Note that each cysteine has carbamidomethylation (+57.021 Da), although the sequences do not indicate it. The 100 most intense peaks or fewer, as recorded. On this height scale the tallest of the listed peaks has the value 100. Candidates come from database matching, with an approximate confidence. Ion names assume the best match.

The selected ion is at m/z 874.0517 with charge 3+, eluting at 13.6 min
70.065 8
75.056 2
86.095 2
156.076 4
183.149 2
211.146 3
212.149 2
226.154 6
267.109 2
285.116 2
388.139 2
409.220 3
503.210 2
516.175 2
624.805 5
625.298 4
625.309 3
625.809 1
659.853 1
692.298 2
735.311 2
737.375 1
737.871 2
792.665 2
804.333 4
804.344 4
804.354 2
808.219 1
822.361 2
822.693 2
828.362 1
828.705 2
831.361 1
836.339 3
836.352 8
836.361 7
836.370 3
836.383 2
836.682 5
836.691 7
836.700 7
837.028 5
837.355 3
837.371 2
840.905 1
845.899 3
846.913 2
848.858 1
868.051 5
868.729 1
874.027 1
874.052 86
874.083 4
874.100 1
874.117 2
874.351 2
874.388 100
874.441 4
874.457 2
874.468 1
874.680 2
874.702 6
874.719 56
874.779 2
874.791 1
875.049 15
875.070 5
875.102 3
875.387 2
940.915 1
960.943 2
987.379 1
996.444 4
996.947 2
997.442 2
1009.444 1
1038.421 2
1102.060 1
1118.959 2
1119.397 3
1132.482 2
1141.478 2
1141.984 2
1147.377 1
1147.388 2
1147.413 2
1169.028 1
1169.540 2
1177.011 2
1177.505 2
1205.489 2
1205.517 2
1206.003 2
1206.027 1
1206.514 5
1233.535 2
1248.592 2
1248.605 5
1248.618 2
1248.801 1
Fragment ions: 156.076 y1; 285.116 y2; 1248.605 y11; 624.805 y11^2; 737.375 y13^2; 845.899 y15^2; 960.943 y17^2; 996.444 y18^2; 1205.517 y21^2; 836.361 y22^3; 211.146 b2; 987.379 b9; 1147.413 b10; 735.311 b13^2; 267.109 y2-18; 1132.482 y20-17^2; 183.149 a2; 868.051 precursor-18^3; 874.052 precursor^3; 516.175 internal PECE; 70.065 Imm-P; 86.095 Imm-L/I; 625.309 y11^2 iso1; 625.809 y11^2 iso2; 996.947 y18^2 iso1; 997.442 y18^2 iso2; 1206.027 y21^2 iso1
Possible peptides:
* LPECEADDGCPKPPEIAHGYVEH (confidence 0.99)
PTMs: only the fixed ones
Formula: C112H166N30O39S2
Theoretical neutral mass: 2619.1370 Da
Precursor mass error: -1.4 ppm
Explained intensity: 32%
Bond coverage: 11 of 22
From protein: Haptoglobin (HP, P00738)
Location: 83-105
Order taken from the database: E3-E5, P11-K12, P14-V21

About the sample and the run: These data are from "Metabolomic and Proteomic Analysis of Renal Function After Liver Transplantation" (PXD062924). Sampled organism(s): Homo sapiens. Sample conditions: run type: pooled QC; method: iterative MS/MS, 8 µl injection, HSA/immunoglobulin depleted. Protease used: trypsin. The method of fragmentation was CID.